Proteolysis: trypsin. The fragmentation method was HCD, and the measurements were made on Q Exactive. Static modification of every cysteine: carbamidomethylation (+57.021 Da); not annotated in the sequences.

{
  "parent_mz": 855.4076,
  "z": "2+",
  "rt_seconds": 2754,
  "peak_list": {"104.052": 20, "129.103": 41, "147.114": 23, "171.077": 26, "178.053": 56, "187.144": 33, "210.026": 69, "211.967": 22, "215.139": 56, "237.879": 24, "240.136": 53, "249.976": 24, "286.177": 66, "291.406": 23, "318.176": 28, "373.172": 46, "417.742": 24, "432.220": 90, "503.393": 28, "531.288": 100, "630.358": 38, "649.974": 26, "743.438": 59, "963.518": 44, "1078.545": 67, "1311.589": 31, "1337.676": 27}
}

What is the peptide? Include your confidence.
GTVDMQDGYLVVNGNK 0.99

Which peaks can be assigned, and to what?
147.114 y1
318.176 y3
432.220 y4
531.288 y5
630.358 y6
743.438 y7
963.518 y9
1078.545 y10
1337.676 y12
373.172 b4
129.103 y1-H2O
240.136 b3-H2O
104.052 immonium M